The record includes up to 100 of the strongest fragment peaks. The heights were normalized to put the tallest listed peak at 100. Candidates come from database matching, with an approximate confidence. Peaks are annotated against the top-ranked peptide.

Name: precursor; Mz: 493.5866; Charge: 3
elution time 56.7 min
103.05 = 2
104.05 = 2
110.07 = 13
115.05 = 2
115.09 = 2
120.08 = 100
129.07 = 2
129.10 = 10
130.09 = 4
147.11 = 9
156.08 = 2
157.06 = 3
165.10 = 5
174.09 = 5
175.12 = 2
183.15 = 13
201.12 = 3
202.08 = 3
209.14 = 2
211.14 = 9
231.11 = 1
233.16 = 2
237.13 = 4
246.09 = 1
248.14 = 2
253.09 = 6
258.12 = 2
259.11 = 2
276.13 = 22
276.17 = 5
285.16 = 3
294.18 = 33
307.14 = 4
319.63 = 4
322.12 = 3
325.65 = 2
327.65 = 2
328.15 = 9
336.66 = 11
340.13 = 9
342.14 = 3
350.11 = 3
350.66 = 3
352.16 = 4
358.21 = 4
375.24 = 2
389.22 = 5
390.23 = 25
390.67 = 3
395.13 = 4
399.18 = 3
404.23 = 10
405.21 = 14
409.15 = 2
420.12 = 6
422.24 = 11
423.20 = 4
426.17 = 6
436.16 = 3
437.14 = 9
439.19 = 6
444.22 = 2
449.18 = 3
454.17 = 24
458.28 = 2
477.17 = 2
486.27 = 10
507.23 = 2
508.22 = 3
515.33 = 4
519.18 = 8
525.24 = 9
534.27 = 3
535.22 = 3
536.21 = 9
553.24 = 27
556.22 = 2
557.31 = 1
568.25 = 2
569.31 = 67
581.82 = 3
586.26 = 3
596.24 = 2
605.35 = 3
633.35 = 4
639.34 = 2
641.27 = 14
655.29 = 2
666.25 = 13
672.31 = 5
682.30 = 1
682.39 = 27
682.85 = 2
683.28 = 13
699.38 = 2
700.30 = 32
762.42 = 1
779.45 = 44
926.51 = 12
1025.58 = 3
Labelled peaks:
| m/z | ion |
|---|---|
| 147.11 | y1 +K |
| 294.18 | y2 +F |
| 422.24 | y3 +Q |
| 569.31 | y4 +F |
| 285.16 | y4^2 |
| 682.39 | y5 +L |
| 779.45 | y6 +P |
| 390.23 | y6^2 |
| 926.51 | y7 +F |
| 1025.58 | y8 +V |
| 581.82 | y9^2 +H |
| 639.34 | y10^2 +D |
| 682.85 | y11^2 +S |
| 202.08 | b2 +NS |
| 454.17 | b4 +DH |
| 553.24 | b5 +V |
| 700.30 | b6 +F |
| 350.66 | b6^2 |
| 399.18 | b7^2 +P |
| 129.10 | y1-H2O |
| 130.09 | y1-NH3 |
| 276.17 | y2-H2O |
| 404.23 | y3-H2O |
| 405.21 | y3-NH3 |
| 762.42 | y6-NH3 |
| 436.16 | b4-H2O |
| 437.14 | b4-NH3 |
| 536.21 | b5-NH3 |
| 682.30 | b6-H2O |
| 683.28 | b6-NH3 |
| 342.14 | b6-NH3^2 |
| 390.67 | b7-NH3^2 |
| 174.09 | a2 |
| 426.17 | a4 |
| 525.24 | a5 |
| 672.31 | a6 |
| 183.15 | int. PL-CO |
| 209.14 | int. HV-CO |
| 211.14 | int. PL |
| 237.13 | int. HV |
| 248.14 | int. FQ-CO |
| 253.09 | int. DH |
| 276.13 | int. FQ |
| 322.12 | int. SDH-H2O |
| 340.13 | int. SDH |
| 352.16 | int. DHV |
| 358.21 | int. FPL |
| 389.22 | int. LFQ |
| 423.20 | int. FQF |
| 439.19 | int. SDHV |
| 486.27 | int. PLFQ |
| 633.35 | int. PLFQF |
| 110.07 | imm. H |
| 120.08 | imm. F |
Peptide: NSDHVFPLFQFK (secure)
Share of listed intensity explained: 81% | From protein: DNA-binding protein (GPY51_05410, A0A6L9JGT2) | Position in protein: 124-135 | Organism: Photorhabdus laumondii | Neutral mass: 1477.738 Da

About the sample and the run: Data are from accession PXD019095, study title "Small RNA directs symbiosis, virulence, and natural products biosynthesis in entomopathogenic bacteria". The specimen is from Photorhabdus laumondii. Cleavage enzyme: trypsin. MS instrument: Q Exactive.